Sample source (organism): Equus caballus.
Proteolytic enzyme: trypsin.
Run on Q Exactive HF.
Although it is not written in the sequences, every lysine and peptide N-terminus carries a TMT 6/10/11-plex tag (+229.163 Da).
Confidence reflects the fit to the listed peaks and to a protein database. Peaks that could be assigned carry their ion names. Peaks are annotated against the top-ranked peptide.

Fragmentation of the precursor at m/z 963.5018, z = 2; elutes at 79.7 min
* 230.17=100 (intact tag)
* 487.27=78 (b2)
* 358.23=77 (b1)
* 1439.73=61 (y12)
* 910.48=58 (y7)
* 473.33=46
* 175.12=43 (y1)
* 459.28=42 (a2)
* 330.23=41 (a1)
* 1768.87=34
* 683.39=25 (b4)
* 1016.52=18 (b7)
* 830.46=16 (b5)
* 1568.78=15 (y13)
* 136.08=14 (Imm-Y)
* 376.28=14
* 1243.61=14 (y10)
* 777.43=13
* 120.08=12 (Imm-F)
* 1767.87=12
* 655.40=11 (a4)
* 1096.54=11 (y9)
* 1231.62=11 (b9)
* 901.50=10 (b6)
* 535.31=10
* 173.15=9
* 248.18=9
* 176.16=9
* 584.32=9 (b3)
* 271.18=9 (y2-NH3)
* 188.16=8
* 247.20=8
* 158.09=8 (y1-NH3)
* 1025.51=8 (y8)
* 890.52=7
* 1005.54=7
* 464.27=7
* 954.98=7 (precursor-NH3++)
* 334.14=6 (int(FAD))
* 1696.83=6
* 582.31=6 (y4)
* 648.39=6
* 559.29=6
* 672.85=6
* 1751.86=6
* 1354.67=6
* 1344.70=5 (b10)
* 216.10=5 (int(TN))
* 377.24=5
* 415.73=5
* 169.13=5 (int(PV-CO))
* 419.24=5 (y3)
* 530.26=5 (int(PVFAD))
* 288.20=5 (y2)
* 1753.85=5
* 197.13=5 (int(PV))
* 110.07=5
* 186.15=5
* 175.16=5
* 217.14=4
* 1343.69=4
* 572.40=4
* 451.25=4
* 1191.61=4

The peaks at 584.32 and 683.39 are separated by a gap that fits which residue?
The gap comes to 99.07. The residue that fits is valine (V), residue mass 99.07.

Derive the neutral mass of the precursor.
1924.989 Da; that is (m/z − 1.00728) times 2.

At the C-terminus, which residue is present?
Residue: arginine (R).

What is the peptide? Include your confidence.
QEPVFADTNLYMLR [confident, 99%]

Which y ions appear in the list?
y1, y2, y3, y4, y7, y8, y9, y10, y12 and y13.

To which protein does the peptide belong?
[histone H3]-lysine(4) N-trimethyltransferase (SMYD1, A0A3Q2I5T8), residues 400 to 413.

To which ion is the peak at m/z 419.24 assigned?
Peak m/z 419.24 -> y3: the last 3 residues (MLR), charge 1+.